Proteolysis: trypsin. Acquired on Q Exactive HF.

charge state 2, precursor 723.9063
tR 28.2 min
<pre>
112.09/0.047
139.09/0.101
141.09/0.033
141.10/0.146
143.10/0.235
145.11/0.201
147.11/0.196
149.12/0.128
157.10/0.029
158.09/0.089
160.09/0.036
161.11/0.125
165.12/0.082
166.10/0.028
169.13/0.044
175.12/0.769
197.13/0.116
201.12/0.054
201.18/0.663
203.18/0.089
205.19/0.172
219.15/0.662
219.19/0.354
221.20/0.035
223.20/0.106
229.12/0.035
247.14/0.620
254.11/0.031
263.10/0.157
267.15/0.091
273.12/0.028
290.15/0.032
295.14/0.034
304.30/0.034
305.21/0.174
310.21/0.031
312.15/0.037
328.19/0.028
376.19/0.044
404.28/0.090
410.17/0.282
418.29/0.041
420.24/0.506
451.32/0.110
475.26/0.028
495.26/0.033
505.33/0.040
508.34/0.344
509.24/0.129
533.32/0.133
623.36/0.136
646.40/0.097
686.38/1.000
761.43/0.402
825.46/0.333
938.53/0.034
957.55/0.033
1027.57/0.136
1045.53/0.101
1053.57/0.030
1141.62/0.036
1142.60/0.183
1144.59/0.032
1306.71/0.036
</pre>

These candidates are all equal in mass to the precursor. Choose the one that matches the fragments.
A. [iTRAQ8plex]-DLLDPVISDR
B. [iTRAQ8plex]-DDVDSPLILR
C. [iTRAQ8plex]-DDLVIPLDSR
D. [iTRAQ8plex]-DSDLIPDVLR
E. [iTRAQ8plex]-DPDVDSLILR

A fits best. The b and y ion matches total 9 for A, 3 for B, 4 for C, 3 for D and 3 for E.

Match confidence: almost certain
Marked peaks:
112.09,imm. R-NH3
158.09,y1-NH3
175.12,y1
273.12,y2-NH3
290.15,y2
310.21,PVI internal
312.15,DPV internal
420.24,b1
505.33,a2
533.32,b2
646.40,b3
686.38,y6
761.43,b4
957.55,b6
1027.57,y9